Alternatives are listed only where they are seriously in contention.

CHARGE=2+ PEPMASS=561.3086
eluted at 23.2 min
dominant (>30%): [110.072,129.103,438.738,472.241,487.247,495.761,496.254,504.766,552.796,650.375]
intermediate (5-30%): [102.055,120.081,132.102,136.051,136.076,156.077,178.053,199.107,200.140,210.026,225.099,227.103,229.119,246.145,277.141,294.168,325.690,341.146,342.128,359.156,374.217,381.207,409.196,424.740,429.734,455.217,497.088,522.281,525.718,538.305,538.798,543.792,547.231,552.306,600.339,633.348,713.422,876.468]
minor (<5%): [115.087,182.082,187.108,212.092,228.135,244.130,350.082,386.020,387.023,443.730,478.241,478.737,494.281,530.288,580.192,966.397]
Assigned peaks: 102.055 -> imm(E); 110.072 -> imm(H); 132.102 -> y_1; 199.107 -> int PE-28; 227.103 -> int PE; 228.135 -> y_2-18; 229.119 -> y_2-17; 246.145 -> y_2; 277.141 -> b_2-17; 294.168 -> b_2; 325.690 -> b_5^2+; 341.146 -> int PEN; 374.217 -> b_6^2+; 409.196 -> b_3; 429.734 -> b_7-18^2+; 438.738 -> b_7^2+; 455.217 -> y_4-17; 472.241 -> y_4; 487.247 -> b_8-17^2+; 494.281 -> a_4; 495.761 -> b_8^2+; 522.281 -> b_4; 552.306 -> precursor-18^2+; 552.796 -> precursor-17^2+; 600.339 -> y_5; 633.348 -> b_5-17; 650.375 -> b_5; 713.422 -> y_6; 876.468 -> b_7
Hits:
* HRDLKPENL, possible
* HRDIKPENI, possible
* HRDIKPENL, unlikely
* HRDLKPENI, unlikely

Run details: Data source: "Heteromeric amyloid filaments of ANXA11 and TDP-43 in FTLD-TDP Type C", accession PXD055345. The analysed material came from Homo sapiens. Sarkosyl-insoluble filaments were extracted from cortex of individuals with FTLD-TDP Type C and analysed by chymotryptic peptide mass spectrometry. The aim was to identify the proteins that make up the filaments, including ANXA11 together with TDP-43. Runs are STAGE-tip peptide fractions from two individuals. Sample details: material: prefrontal cortex, sarkosyl-insoluble filament extract; clinical group: FTLD-TDP type C; extract: sarkosyl-insoluble, chymotrypsin digest; fraction: 1. Proteins were digested with chymotrypsin. These are HCD spectra acquired on Q Exactive Plus.